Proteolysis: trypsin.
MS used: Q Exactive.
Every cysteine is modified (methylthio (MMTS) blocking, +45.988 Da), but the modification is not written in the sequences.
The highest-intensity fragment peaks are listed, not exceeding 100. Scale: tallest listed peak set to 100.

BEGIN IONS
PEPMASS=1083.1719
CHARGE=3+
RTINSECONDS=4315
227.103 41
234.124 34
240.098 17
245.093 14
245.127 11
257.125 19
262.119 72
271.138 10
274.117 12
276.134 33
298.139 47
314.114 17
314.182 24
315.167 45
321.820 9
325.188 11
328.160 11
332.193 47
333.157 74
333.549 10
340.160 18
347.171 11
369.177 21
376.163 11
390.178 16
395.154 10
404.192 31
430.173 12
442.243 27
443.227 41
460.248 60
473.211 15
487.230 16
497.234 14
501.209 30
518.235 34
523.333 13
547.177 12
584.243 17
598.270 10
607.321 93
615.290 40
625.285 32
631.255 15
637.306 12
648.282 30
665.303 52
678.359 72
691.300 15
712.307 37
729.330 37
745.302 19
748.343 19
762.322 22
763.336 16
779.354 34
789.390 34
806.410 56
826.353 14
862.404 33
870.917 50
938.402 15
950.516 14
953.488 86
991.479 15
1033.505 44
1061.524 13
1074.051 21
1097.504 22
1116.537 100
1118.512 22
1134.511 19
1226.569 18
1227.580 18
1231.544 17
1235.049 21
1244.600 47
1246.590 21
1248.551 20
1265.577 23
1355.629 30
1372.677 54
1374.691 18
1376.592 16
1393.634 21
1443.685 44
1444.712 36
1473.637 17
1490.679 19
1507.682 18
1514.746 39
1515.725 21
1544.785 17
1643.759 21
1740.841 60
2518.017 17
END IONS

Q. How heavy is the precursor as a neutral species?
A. 3246.494 Da, the result of (m/z minus 1.00728) times 3.

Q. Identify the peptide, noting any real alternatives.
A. NFAANFNPNQFQNPEAAQQYFQAFQQGK
Estimated confidence: very strong, 99%

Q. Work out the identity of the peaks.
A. y(9) = 1116.537 | y(5) = 607.321 | y(8) = 953.488 | b(3) = 333.157 | b(2) = 262.119 | y(6) = 678.359 | y(15) = 1740.841 | y(4) = 460.248 | y(7) = 806.410 | y(11) = 1372.677 | b(6) = 665.303 | y(15)^2 = 870.917 | y(10) = 1244.600 | int. PEA = 298.139 | y(3) = 332.193 | y(3)-NH3 = 315.167 | y(12) = 1443.685 | int. PE = 227.103 | y(4)-NH3 = 443.227 | int. PNQFQ = 615.290 | y(13) = 1514.746 | int. PNQFQN = 729.330 | a(2) = 234.124 | y(7)-NH3 = 789.390 | b(5) = 518.235 | b(7) = 779.354 | y(15)-NH3^2 = 862.404 | int. QF = 276.134 | b(4) = 404.192 | b(5)-NH3 = 501.209 | y(11)-NH3 = 1355.629 | b(6)-NH3 = 648.282 | y(4)-H2O = 442.243 | y(3)-H2O = 314.182 | b(11) = 1265.577 | b(10) = 1118.512 | b(7)-NH3 = 762.322 | y(14) = 1643.759 | int. PEAA = 369.177 | b(12) = 1393.634 | b(11)-NH3 = 1248.551 | int. QQ = 257.125 | y(10)-NH3 = 1227.580 | int. PNQ = 340.160 | b(13) = 1507.682 | y(21)-NH3^2 = 1226.569 | b(12)-NH3 = 1376.592 | int. PNQF = 487.230 | int. NQF = 390.178 | int. NFNP = 473.211 | int. PEAAQ = 497.234 | b(2)-NH3 = 245.093 | a(6) = 637.306 | int. NFN = 376.163 | int. AQQ = 328.160 | int. FQA = 347.171 | int. AAQ = 271.138